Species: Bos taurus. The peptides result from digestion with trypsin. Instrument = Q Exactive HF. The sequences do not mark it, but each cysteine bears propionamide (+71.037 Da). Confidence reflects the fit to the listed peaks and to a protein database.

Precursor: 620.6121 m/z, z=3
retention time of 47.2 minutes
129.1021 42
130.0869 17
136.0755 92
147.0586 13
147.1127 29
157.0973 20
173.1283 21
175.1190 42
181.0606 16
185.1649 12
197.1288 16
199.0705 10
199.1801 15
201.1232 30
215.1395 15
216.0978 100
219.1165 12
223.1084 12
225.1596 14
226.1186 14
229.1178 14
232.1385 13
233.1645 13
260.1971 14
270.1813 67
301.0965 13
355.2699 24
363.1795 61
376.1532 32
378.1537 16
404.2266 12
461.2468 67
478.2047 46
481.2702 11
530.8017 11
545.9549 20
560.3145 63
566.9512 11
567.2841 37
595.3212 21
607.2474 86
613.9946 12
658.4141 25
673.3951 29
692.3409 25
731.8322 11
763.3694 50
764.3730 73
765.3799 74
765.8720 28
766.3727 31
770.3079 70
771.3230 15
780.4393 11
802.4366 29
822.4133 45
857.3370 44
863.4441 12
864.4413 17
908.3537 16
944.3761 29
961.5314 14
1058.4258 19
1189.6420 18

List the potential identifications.
VGLIGSCTNSSYEDMGR
ID confidence: 99%

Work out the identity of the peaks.
- 129.1021: a2
- 136.0755: immonium Y
- 157.0973: b2
- 175.1190: y1
- 232.1385: y2
- 270.1813: b3
- 363.1795: y3
- 478.2047: y4
- 607.2474: y5
- 770.3079: y6
- 857.3370: y7
- 944.3761: y8
- 1058.4258: y9

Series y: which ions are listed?
y1, y2, y3, y4, y5, y6, y7, y8 and y9.